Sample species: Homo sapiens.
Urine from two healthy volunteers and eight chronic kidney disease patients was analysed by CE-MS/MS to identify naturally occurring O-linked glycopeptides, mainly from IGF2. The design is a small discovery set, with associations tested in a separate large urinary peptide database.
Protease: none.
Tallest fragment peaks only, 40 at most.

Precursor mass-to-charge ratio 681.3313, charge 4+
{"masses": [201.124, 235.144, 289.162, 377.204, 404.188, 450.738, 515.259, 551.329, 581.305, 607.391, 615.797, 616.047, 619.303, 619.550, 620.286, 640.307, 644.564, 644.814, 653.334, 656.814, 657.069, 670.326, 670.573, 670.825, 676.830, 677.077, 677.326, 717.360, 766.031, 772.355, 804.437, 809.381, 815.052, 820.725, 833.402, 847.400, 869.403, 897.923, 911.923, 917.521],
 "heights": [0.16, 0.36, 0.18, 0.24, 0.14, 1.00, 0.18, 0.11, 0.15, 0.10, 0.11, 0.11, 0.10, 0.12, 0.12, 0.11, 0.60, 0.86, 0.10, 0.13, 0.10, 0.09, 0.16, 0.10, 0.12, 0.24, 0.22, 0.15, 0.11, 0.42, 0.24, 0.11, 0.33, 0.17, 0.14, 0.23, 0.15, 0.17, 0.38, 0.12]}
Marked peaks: a2 at 235.14, y7++ at 450.74, y8++ at 515.26, y5 at 581.31, y20++++ at 615.80, y20++++ isotope at 616.05, b11-NH3++ at 644.81, b11++ at 653.33, parent-H2O++++ at 676.83, parent-NH3++++ at 677.08, parent-NH3++++ isotope at 677.33, b12++ at 717.36, y20+++ at 820.73, b14++ at 847.40, b15++ at 911.92
Match: VYKGGRERTEEQMEEYRGRTTF, probability 90%
Molecular formula: C115H180N36O39S; Precursor error: +1.2 ppm; Intensity explained: 50%; Backbone bonds with an ion: 6 of 21; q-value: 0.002; Source protein: Butyrophilin subfamily 2 member A1 (BTN2A1, Q7KYR7); Position in protein: 77-98; Stretches of unproven order: V1-Y2, K3-E11, M13-E14, Y16-R17, G18-F22